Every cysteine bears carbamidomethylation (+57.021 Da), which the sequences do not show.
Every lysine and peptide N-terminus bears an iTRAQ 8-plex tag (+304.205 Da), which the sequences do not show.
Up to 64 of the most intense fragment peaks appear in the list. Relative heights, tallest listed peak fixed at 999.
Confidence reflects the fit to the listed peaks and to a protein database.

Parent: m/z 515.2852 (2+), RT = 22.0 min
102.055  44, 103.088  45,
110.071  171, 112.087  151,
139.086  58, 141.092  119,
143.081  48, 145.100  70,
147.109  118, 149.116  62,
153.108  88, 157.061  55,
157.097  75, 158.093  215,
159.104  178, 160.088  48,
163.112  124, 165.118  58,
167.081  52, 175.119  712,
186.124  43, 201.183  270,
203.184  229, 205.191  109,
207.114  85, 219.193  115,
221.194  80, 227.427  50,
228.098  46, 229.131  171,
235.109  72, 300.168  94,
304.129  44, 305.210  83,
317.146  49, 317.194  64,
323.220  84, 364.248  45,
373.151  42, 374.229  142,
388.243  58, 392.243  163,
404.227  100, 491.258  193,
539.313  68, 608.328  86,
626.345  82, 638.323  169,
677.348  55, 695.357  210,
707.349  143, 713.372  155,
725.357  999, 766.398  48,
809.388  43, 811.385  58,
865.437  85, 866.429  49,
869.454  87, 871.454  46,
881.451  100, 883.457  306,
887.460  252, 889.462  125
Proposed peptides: {"SFSSAAR": "firm, 98%"}
Modifications: only the fixed ones; Chemical formula: C37[13C]7H72N13[15N]O14; Theoretical neutral mass: 1028.5558 Da; Precursor error: +0.1 ppm; Share of listed intensity explained: 34%; Backbone bonds with an ion: 5 of 6; Neutral mass: 1028.556 Da; Residues the ladder does not order: none
Interpreted peaks: 175.119 = y1, 158.093 = y1-NH3, 695.357 = b4-H2O, 491.258 = y5, 229.131 = y2-NH3, 638.323 = y6, 392.243 = b1, 713.372 = b4, 112.087 = immonium R-NH3, 404.227 = y4, 300.168 = y3-NH3, 608.328 = b3-H2O, 626.345 = b3, 539.313 = b2, 317.194 = y3, 317.146 = int SSAA, 766.398 = b5-H2O, 364.248 = a1

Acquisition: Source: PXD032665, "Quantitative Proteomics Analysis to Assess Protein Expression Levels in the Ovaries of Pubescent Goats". Source species: Capra hircus. The sample: strain: Anhui white goat; material: ovary; itraq mix: prepubertal and pubertal ovaries. Peptides were produced with trypsin as the protease. Data were collected on Q Exactive HF.